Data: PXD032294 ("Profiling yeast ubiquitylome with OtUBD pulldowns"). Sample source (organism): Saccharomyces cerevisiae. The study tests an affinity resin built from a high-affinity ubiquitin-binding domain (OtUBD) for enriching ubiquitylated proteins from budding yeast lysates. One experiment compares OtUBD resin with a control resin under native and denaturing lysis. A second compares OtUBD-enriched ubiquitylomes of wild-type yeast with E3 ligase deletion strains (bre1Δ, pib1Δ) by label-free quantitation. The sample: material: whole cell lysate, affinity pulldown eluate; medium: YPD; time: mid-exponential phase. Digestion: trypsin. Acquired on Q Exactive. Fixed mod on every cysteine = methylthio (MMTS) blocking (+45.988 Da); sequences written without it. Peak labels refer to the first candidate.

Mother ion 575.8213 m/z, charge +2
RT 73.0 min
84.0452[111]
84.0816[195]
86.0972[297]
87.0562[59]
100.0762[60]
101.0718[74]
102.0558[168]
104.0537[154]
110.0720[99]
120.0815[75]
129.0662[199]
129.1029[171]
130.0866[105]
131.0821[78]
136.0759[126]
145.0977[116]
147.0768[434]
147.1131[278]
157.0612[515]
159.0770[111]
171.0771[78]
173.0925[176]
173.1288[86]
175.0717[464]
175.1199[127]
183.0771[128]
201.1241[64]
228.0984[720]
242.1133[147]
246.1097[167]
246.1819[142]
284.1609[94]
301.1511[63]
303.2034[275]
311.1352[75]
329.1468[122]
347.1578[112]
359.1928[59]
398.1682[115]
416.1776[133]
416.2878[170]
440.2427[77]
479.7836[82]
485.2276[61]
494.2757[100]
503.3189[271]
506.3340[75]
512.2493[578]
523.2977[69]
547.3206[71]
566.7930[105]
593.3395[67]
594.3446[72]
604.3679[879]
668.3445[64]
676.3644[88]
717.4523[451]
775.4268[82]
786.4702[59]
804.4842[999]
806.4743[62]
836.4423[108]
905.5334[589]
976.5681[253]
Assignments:
y8 804.4842
y6 604.3679
b3-H2O 228.0984
y9 905.5334
b2-H2O 157.0612
b2 175.0717
y7 717.4523
a2 147.0768
imm L/I 86.0972
y1 147.1131
y3 303.2034
y5 503.3189
y10 976.5681
imm K-NH3 84.0816
internal AT 173.0925
y1-H2O 129.1029
y4 416.2878
b3 246.1097
y2 246.1819
b5-H2O 416.1776
b4-H2O 329.1468
internal AT-CO 145.0977
b4 347.1578
internal SA 159.0770
y1-NH3 130.0866
internal SI-CO 173.1288
y10-H2O²⁺ 479.7836
internal SA-CO 131.0821
y11-H2O²⁺ 523.2977
internal SI 201.1241
internal TSLG 359.1928
y8-H2O 786.4702
Likeliest peptide: SSATSITSLGVK
Posterior probability: 99%
Elemental formula: C48H87N13O19 | Monoisotopic mass: 1149.6241 Da | Error: +3.4 ppm | Explained intensity: 71% | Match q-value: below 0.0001 | Source protein: Inositol phosphorylceramide synthase catalytic subunit AUR1 (AUR1, P36107) | Position in protein: 388-399 | Protein's organism: Saccharomyces cerevisiae | Measured neutral mass: 1149.628 Da | Order not shown by the fragments: none